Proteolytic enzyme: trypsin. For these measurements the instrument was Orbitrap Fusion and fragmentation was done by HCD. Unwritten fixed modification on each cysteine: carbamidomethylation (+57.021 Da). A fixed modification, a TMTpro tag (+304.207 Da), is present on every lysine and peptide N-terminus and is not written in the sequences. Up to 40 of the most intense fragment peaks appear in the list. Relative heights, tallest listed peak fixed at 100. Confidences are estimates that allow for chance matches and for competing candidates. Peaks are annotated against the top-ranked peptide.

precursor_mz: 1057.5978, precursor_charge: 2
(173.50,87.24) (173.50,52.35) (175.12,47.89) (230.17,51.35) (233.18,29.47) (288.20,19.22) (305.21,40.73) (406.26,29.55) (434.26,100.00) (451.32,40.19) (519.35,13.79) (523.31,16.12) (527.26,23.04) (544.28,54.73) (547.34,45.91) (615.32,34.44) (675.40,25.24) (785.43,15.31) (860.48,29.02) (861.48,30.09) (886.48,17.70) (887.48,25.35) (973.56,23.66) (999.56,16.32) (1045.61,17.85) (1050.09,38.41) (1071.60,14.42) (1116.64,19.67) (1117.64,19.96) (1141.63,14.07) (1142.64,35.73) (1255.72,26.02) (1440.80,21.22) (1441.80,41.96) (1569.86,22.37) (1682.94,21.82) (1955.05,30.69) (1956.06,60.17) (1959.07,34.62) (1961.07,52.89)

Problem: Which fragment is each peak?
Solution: 175.12 (y1) | 305.21 (cleaved tag) | 406.26 (a1) | 434.26 (b1) | 519.35 (a2) | 527.26 (y5-NH3) | 544.28 (y5) | 547.34 (b2) | 615.32 (y6) | 675.40 (b3) | 785.43 (y8) | 860.48 (b5) | 861.48 (b5 iso1) | 886.48 (y9) | 973.56 (b6) | 999.56 (y10) | 1141.63 (y12)

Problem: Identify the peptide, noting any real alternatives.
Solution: ELQGQIAAITGIAPGSQR
Estimated confidence: confident

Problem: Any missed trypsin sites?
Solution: No missed sites.